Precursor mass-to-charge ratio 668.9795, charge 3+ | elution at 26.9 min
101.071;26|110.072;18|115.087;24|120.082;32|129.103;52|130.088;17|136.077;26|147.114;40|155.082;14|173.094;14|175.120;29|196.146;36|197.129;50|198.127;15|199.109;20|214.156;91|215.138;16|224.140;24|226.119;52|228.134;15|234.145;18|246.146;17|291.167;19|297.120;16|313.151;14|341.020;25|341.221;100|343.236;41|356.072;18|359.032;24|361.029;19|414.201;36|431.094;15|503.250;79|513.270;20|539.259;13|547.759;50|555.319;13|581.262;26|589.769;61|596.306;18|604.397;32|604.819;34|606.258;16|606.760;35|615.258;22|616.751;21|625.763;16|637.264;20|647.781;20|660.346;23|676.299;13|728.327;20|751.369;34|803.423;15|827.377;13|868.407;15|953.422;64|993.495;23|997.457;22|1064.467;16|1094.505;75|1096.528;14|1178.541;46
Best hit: EANPSTQVPQSDTFPN(+0.98)GSK
Reliability: highly likely, 90%
Next best: none in contention
Elemental formula: C84H129N23O34; Calculated monoisotopic mass: 2003.9072 Da; Precursor error: +4.7 ppm; Bond coverage: 8 of 18; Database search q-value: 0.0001
Matched peaks:
m/z 101.071: Q immonium
m/z 120.082: F immonium
m/z 129.103: y1-H2O
m/z 130.088: y1-NH3
m/z 147.114: y1
m/z 173.094: a2
m/z 234.145: y2
m/z 291.167: y3
m/z 297.120: b3-H2O
m/z 313.151: internal PQS
m/z 414.201: internal PSTQ
m/z 503.250: y5
m/z 513.270: internal PSTQV
m/z 581.262: y11-NH3++
m/z 589.769: y11++
m/z 676.299: internal PQSDTF
m/z 728.327: b7
m/z 751.369: y7
m/z 827.377: b8
m/z 953.422: y9
m/z 1064.467: y10-NH3
m/z 1178.541: y11

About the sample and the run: Derived from Saccharomyces cerevisiae. The enzyme used for digestion was trypsin. Peptides were fragmented with HCD.